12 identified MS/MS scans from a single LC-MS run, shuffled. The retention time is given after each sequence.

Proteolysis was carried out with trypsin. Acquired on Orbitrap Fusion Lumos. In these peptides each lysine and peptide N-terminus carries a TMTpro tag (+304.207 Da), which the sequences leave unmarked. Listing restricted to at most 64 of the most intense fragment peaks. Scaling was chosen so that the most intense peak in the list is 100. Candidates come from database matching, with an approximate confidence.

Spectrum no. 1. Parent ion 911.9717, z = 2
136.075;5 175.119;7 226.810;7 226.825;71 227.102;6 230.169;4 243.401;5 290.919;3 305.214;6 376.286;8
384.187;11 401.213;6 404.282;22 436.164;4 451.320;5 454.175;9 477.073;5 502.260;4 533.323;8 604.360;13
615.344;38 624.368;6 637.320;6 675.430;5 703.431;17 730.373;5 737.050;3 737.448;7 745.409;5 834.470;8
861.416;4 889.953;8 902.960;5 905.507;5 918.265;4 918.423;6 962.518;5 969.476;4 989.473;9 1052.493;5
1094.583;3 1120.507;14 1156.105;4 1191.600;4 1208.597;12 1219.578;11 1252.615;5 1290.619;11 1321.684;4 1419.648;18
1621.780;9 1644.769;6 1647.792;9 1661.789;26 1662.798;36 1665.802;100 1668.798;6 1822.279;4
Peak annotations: y1 +R (175.119), y3 +PE (401.213), y4 +T (502.260), y5 +I (615.344), y6 +D (730.373), y7 +M (861.416), y8 +G (918.423), y9 +A (989.473), y10 +M (1120.507), y11 +V (1219.578), y12 +A (1290.619), y13 +E (1419.648), b1 +V (404.282), b2 +E (533.323), b3 +A (604.360), b4 +V (703.431), b5 +M (834.470), b6 +A (905.507), b7 +G (962.518), b9 +MD (1208.597), b10 +I (1321.684), y3-17 (384.187), a1 (376.286), a4 (675.430), precursor-18(2+) (902.960), tag ion (305.214)
Rank 1: VEAVMAGMDITPER 99%
tR = 78.9 min

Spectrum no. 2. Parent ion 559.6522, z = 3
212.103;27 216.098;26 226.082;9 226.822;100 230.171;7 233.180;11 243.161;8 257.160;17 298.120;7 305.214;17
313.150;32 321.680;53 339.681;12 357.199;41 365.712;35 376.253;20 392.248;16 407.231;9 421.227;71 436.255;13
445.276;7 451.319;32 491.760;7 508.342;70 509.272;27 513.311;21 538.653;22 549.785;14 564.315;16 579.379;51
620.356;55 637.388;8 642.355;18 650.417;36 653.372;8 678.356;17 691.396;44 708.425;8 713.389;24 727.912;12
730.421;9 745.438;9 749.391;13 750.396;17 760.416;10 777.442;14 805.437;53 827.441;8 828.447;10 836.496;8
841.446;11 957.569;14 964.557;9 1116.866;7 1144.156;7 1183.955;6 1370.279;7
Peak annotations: y1 +K (451.319), y2 +G (508.342), y3 +A (579.379), y4 +A (650.417), y5 +W (836.496), y6 +Q (964.557), b1 +A (376.253), b2 +H (513.311), b2(2+) (257.160), b3 +E (642.355), b3(2+) (321.680), b4 +A (713.389), b4(2+) (357.199), b5 +Q (841.446), b5(2+) (421.227), b7(2+) +WA (549.785), tag ion (305.214)
Rank 1: AHEAQWAAGK 99%
tR = 44.1 min

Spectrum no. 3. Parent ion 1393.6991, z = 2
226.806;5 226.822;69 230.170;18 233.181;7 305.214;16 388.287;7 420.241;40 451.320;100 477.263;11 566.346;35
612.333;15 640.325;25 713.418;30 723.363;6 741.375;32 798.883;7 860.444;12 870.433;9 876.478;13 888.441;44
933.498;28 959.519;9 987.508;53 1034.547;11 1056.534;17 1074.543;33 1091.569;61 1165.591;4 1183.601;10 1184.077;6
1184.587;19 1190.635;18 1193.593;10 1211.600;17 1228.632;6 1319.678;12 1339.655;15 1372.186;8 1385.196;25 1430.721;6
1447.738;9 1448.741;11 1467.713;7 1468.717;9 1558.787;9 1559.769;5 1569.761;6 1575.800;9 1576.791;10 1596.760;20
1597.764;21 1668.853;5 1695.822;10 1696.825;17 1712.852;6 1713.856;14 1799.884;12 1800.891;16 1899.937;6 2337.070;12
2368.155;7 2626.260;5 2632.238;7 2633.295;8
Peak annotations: y1 +K (451.320), y2 +D (566.346), y3 +F (713.418), y4 +Y (876.478), y5 +G (933.498), y6 +T (1034.547), y7 +G (1091.569), y8 +V (1190.635), y9 +E (1319.678), y10 +Q (1447.738), y11 +Q (1575.800), y12 +H (1712.852), y13 +S (1799.884), y18(2+) (1184.077), b1 +D (420.241), b2 +G (477.263), b3 +Y (640.325), b4 +T (741.375), b5 +F (888.441), b6 +V (987.508), b7 +S (1074.543), b8 +H (1211.600), b9 +Q (1339.655), b10 +Q (1467.713), b11 +E (1596.760), b11(2+) (798.883), b12 +V (1695.822), y10-17 (1430.721), b4-18 (723.363), b5-18 (870.433), b7-18 (1056.534), b8-18 (1193.593), a3 (612.333), a5 (860.444), a6 (959.519), a8 (1183.601), precursor-17(2+) (1385.196), tag ion (305.214), y10 isotope (1448.741), b10 isotope (1468.717), y11 isotope (1576.791), b11 isotope (1597.764), b12 isotope (1696.825), y13 isotope (1800.891)
Rank 1: DGYTFVSHQQEVGTGYFDK 99%
tR = 67.1 min

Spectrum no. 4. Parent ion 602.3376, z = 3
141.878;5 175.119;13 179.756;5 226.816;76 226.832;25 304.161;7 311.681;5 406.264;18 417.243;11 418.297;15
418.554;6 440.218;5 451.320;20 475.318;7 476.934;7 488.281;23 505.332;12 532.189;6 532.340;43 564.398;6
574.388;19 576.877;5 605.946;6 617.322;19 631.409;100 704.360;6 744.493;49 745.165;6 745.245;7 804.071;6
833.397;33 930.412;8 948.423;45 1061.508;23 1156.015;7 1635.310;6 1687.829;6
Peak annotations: y1 +R (175.119), y2 +E (304.161), y3 +L (417.243), y4 +A (488.281), y5 +E (617.322), y7 +SE (833.397), y8 +D (948.423), y9 +L (1061.508), b1 +L (418.297), b2 +G (475.318), b3 +G (532.340), b4 +V (631.409), b5 +L (744.493), y8-18 (930.412)
Rank 1: LGGVLLDSEEALER 99%
tR = 84.7 min

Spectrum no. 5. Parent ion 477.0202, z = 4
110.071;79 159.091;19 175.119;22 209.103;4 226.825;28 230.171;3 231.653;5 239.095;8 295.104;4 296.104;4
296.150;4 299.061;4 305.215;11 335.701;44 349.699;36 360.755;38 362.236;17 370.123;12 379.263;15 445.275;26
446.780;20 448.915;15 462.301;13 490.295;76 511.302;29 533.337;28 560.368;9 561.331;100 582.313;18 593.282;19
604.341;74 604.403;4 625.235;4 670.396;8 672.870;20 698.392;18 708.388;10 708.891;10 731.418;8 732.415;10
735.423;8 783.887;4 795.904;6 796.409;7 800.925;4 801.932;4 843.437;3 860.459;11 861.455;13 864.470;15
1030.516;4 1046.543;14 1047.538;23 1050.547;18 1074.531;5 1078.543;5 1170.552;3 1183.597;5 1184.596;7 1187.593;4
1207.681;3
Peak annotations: y1 +R (175.119), y3(2+) +IK (360.755), y5(2+) +GD (446.780), y6(2+) +E (511.302), y7 +W (1207.681), y7(2+) (604.341), y8(2+) +H (672.870), y8(3+) (448.915), y9(2+) +A (708.388), b1 +G (362.236), b2 +Q (490.295), b3 +A (561.331), b4 +H (698.392), b4(2+) (349.699), b8(2+) (593.282), a2 (462.301), a3 (533.337), a4 (670.396), AH internal (209.103), immonium H (110.071), immonium W (159.091), tag ion (305.215), y9(2+) isotope (708.891)
Rank 1: GQAHWEGDIKR 99%
tR = 43.2 min

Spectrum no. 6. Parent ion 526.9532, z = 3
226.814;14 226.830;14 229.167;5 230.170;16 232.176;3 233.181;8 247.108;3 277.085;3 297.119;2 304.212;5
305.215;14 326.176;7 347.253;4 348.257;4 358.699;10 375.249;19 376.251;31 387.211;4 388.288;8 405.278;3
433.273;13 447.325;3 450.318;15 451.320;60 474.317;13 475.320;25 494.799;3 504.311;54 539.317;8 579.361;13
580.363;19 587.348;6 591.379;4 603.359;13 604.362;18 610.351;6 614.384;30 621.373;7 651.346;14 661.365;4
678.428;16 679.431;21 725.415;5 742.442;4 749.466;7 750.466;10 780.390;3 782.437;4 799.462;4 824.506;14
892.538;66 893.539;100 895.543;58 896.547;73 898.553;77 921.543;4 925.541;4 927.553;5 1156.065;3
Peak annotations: y1 +K (451.320), y2 +Y (614.384), y3 +Q (742.442), y4 +G (799.462), b2 +GA (433.273), b3 +A (504.311), b4 +M[+15.9949] (651.346), b5 +E (780.390), y3-17 (725.415), y4-17 (782.437), b4-64 (587.348), a2 (405.278), tag ion (305.215)
Rank 1: GAAM[+15.9949]EGQYK 98%
tR = 38.6 min

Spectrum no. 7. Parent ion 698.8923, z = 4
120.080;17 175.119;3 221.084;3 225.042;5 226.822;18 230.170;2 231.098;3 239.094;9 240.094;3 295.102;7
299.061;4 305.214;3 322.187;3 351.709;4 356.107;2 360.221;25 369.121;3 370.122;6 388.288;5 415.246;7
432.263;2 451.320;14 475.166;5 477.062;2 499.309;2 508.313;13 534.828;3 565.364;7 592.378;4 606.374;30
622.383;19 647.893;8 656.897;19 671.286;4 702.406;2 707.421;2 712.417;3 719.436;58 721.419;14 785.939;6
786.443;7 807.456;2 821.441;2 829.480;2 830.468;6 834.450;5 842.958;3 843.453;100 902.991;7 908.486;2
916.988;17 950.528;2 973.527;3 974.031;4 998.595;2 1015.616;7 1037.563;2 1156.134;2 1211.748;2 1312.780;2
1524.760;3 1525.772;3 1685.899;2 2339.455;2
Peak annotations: y1 +K (451.320), y2 +N (565.364), y3 +G (622.383), y4 +P (719.436), y4(2+) (360.221), b7 (1015.616), b7(2+) (508.313), b9 +PV (1211.748), b9(2+) (606.374), b10 +T (1312.780), b10(2+) (656.897), b11(2+) +E (721.419), b12(2+) +E (785.939), b13 +D (1685.899), b13(2+) (843.453), b14(2+) +F (916.988), b15(2+) +L (973.527), b16(2+) +Q (1037.563), y4-17 (702.406), y4-17(2+) (351.709), y5-17 (830.468), b7-17 (998.595), b7-18(2+) (499.309), b10-18(2+) (647.893), b11-18(2+) (712.417), b13-18(2+) (834.450), TE internal (231.098), TEED internal (475.166), PVTEED internal (671.286), immonium F (120.080), tag ion (305.214), b12(2+) isotope (786.443), b15(2+) isotope (974.031)
Rank 1: RVTPVGTPVTEEDFLQPGNK 99%
tR = 69.3 min

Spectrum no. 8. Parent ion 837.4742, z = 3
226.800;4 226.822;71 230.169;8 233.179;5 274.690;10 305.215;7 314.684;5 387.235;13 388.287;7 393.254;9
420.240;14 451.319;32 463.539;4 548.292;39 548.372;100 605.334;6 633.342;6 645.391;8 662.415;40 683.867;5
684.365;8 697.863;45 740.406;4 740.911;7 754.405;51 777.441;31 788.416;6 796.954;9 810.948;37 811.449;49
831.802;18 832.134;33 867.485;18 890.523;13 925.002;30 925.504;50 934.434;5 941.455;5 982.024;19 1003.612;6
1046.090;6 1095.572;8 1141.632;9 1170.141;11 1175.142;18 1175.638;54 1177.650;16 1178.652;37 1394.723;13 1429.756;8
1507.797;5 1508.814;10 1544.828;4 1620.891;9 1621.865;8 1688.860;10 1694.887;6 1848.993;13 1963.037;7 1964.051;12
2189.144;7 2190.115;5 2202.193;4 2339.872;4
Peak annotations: y1 +K (451.319), y2 +P (548.372), y2(2+) (274.690), y3 +N (662.415), y4 +D (777.441), y5 +I (890.523), y6 +L (1003.612), y15(2+) (1046.090), b1 +D (420.240), b6 (1095.572), b6(2+) (548.292), b8(2+) +IG (633.342), b9 +E (1394.723), b9(2+) (697.863), b10 +I (1507.797), b10(2+) (754.405), b11 +L (1620.891), b11(2+) (810.948), b12(2+) +I (867.485), b13 +D (1848.993), b13(2+) (925.002), b14 +N (1963.037), b14(2+) (982.024), y3-17 (645.391), precursor-17(3+) (831.802), tag ion (305.215), b11(2+) isotope (811.449), precursor-17(3+) isotope (832.134), b13(2+) isotope (925.504), b14 isotope (1964.051)
Rank 1: DYLRQDIGEILIDNPK 99%
tR = 82.0 min

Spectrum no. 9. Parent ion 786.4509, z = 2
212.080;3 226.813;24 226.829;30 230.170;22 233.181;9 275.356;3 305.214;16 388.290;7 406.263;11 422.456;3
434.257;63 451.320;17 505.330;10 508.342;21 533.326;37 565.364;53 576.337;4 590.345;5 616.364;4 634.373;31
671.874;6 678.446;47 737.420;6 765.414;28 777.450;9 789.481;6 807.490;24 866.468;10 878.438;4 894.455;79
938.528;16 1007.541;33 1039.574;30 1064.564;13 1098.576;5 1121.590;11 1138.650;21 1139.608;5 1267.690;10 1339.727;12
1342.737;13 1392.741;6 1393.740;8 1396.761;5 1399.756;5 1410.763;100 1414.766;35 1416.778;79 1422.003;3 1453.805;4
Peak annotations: y1 +K (451.320), y2 +G (508.342), y3 +G (565.364), y4 +L (678.446), y5 +E (807.490), y6 +M (938.528), y7 +T (1039.574), y8 +V (1138.650), b1 +E (434.257), b2 +V (533.326), b3 +T (634.373), b4 +M (765.414), b5 +E (894.455), b6 +L (1007.541), b7 +G (1064.564), b8 +G (1121.590), y5-18 (789.481), b3-18 (616.364), a1 (406.263), a2 (505.330), a4 (737.420), precursor-18(2+) (777.450), tag ion (305.214)
Rank 1: EVTMELGGK 99%
tR = 62.8 min

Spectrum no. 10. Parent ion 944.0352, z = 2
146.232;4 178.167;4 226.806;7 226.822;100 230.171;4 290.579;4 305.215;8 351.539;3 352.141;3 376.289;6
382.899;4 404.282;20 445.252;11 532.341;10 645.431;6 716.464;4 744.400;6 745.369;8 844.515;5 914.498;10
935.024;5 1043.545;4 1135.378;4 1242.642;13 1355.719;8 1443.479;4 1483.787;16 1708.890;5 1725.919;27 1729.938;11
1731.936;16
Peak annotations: y4 (445.252), y7 +GIE (744.400), y9 +GL (914.498), y10 +E (1043.545), y12 +AQ (1242.642), y13 +L (1355.719), y14 +Q (1483.787), b1 +V (404.282), b2 +Q (532.341), b3 +L (645.431), b4 +A (716.464), b5 +Q (844.515), a1 (376.289), precursor-18(2+) (935.024), tag ion (305.215)
Rank 1: VQLAQEGLGIEAQAR 99%
tR = 67.7 min

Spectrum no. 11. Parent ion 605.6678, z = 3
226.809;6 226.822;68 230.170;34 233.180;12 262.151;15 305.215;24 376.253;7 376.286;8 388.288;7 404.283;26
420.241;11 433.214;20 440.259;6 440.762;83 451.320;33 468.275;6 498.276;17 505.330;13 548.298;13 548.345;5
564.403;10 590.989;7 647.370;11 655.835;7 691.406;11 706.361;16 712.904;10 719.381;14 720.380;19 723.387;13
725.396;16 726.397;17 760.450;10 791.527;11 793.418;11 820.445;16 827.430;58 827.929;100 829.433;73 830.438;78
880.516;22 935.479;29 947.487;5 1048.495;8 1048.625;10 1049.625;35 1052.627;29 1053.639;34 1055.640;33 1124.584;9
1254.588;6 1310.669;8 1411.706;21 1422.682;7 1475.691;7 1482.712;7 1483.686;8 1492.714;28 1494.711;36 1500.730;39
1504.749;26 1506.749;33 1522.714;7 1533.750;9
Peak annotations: y5 (880.516), y5(2+) (440.762), y6(2+) +D (498.276), y7 +E (1124.584), y8 +W (1310.669), y8(2+) (655.835), y9 +T (1411.706), y9(2+) (706.361), b1 +V (404.283), b2 +T (505.330), b3 +W (691.406), b4 +E (820.445), b5 +D (935.479), b7(2+) +GK (712.904), a1 (376.286), tag ion (305.215)
Rank 1: VTWEDGKSER 99%
tR = 49.7 min

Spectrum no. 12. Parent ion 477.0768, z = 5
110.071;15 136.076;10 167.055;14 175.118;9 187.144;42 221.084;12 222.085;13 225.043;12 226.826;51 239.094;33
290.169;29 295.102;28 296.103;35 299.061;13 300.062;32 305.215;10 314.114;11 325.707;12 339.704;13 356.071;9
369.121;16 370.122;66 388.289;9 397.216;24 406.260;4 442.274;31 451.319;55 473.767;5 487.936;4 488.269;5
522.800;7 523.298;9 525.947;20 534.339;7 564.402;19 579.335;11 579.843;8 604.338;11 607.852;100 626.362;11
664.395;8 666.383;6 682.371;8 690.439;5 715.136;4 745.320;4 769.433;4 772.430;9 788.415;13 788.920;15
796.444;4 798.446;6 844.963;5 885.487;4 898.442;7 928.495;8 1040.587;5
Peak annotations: y1 +K (451.319), y2 +I (564.402), b1 +H (442.274), b2 +H (579.335), b2(2+) (290.169), b3(2+) +V (339.704), b4(2+) +D (397.216), b10(3+) (487.936), b11(2+) +N (788.415), b11(3+) (525.947), b12(2+) +L (844.963), immonium H (110.071), tag ion (305.215), b10(3+) isotope (488.269), b11(2+) isotope (788.920)
Rank 1: HHVDVGQIRDNLEIK 99%
tR = 56.2 min